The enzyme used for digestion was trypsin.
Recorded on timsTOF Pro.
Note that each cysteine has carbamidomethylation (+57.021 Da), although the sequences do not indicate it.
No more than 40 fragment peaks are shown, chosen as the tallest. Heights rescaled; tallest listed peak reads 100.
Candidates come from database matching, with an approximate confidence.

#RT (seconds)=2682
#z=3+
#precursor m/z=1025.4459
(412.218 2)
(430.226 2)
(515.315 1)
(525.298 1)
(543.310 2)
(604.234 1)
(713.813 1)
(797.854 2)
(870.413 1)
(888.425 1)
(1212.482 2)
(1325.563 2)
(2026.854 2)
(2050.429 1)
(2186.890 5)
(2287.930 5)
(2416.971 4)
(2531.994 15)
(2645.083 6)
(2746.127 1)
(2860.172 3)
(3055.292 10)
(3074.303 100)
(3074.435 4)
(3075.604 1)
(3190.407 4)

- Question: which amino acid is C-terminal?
  It is lysine (K).

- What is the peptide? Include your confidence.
  1) LTNTIDETCSETDPATINEHIDHCCK (99%)

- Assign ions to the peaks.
  b4-18: 412.218
b4: 430.226
a5: 515.315
b5-18: 525.298
b5: 543.310
y4: 604.234
y11^2: 713.813
y13^2: 797.854
b8-18: 870.413
b8: 888.425
y9: 1212.482
y10: 1325.563
y17: 2026.854
y18: 2186.890
y19: 2287.930
y20: 2416.971
y21: 2531.994
y22: 2645.083
y23: 2746.127
y24: 2860.172
precursor: 3074.303

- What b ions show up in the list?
  b4, b5 and b8.